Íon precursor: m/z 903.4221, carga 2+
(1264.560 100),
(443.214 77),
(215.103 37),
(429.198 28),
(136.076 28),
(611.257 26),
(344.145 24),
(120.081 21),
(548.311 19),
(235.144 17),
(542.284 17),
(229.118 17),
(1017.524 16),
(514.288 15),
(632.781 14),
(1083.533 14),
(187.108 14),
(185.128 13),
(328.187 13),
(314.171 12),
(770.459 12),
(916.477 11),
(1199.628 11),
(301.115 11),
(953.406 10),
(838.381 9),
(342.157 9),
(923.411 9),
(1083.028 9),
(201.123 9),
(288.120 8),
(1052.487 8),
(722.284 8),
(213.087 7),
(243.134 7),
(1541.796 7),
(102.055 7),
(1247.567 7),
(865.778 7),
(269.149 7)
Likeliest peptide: VDIDVPDVN(deam)VQGPDWH
ID confidence: fairly high
Runners-up: nothing close
Bond coverage: 9 of 15
Taxon: Homo sapiens
Annotation: a2 = 187.108, int. DI-CO = 201.123, int. PD = 213.087, b2 = 215.103, int. DI = 229.118, int. VN(deam)V = 314.171, b3 = 328.187, y2 = 342.157, int. DID = 344.145, int. DVN(deam)V = 429.198, b4 = 443.214, a5 = 514.288, b5 = 542.284, y5 = 611.257, y11++ = 632.781, y6-NH3 = 722.284, y7 = 838.381, y8 = 953.406, y9 = 1052.487, y11 = 1264.560

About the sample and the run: Taxonomy: Homo sapiens. Sample conditions: material: breast tumour tissue (FFPE) spiked with super-SILAC mix. Fragment ions were generated by HCD.